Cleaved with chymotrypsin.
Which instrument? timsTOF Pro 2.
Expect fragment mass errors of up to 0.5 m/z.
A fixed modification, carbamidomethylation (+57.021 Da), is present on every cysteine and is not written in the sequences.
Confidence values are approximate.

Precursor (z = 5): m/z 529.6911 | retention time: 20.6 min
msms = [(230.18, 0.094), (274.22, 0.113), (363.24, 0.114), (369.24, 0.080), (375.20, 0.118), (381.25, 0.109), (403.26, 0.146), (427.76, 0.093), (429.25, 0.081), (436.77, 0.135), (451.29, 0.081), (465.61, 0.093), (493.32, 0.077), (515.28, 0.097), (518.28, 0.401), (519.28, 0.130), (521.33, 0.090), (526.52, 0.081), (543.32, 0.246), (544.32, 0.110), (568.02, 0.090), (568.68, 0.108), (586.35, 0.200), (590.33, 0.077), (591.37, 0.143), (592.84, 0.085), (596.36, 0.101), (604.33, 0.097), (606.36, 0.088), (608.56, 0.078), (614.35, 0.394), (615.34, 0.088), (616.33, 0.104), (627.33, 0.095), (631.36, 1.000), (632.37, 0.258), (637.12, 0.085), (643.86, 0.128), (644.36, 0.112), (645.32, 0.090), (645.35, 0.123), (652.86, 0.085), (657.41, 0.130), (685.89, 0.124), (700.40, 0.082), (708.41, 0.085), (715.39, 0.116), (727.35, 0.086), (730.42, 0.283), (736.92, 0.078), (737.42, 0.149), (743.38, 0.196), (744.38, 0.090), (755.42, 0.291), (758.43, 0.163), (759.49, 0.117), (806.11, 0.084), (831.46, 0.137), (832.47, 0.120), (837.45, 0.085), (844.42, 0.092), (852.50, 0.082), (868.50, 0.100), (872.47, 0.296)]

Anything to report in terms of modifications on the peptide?
Yes. Present: oxidation on M15.

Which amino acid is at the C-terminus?
Residue: leucine or isoleucine (L/I).

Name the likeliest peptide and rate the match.
VERSAAETVTKGGIM[Oxidation]LPEKSQGKVL 99%

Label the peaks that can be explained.
544.32 (y5) | 631.36 (y6 +S) | 759.49 (y7 +K) | 493.32 (y9^2+ +PE) | 708.41 (y13^2+) | 736.92 (y14^2+ +G) | 543.32 (b5) | 614.35 (b6 +A) | 743.38 (b7 +E) | 844.42 (b8 +T) | 643.86 (b13^2+) | 700.40 (b14^2+ +I) | 596.36 (b6-H2O) | 715.39 (a7) | 632.37 (y6 M+1) | 744.38 (b7 M+1)

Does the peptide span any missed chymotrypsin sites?
Missed sites: 0.

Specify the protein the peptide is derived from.
10 kDa heat shock protein, mitochondrial (HSPE1, P61604), residues 18 to 42.

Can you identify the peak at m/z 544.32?
m/z: 544.32 | Ion: y5 | Description: the last 5 residues (QGKVL), charge 1+